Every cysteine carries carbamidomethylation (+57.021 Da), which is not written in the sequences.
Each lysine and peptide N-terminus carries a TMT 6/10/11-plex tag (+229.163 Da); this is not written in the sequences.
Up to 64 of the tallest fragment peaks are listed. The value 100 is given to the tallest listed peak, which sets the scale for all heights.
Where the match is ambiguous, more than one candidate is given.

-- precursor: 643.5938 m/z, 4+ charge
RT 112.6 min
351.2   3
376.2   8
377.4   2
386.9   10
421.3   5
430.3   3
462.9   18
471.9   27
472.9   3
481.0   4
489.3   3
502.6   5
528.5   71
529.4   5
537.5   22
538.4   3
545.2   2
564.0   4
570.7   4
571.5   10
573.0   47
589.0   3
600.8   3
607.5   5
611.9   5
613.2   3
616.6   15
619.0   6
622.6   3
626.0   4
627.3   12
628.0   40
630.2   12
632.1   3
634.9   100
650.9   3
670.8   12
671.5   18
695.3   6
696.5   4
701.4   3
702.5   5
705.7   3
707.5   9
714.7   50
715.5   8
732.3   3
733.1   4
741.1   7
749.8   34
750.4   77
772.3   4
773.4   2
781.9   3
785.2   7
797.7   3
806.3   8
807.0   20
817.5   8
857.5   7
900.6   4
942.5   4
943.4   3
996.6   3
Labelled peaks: 376.2 y1 | 489.3 y2 | 627.3 y8²⁺ | 670.8 y9²⁺ | 714.7 y10²⁺ | 749.8 y11²⁺ | 806.3 y12²⁺ | 900.6 y14²⁺ | 630.2 b4 | 701.4 b5 | 772.3 b6 | 386.9 b6²⁺ | 537.5 b9²⁺ | 573.0 b10²⁺ | 616.6 b11²⁺ | 942.5 b8-H2O | 707.5 b13-H2O²⁺ | 377.4 y1 M+1 | 773.4 b6 M+1 | 943.4 b8-H2O M+1
Peptide call: AAEEAASTLASSIHPEQCIK
P(correct): 0.99
Alternative assignments: none in contention
PTMs: only the fixed ones | Calculated mass: 2570.3416 Da | Error: +1.7 ppm | Matched intensity: 33% | Backbone bonds with an ion: 10 of 19 | Protein: CLIP-associating protein 1 (CLASP1, Q7Z460) | Organism: Homo sapiens | Precursor neutral mass: 2570.346 Da | Order taken from the database: A1-E4, S7-T8, I13-C18

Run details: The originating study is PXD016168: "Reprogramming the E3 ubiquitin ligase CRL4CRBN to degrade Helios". This one is from Homo sapiens. Peptides were produced with trypsin as the protease. The fragmentation method was CID, and the measurements were made on Orbitrap Fusion Lumos. Fragment m/z values are accurate only to about 0.5.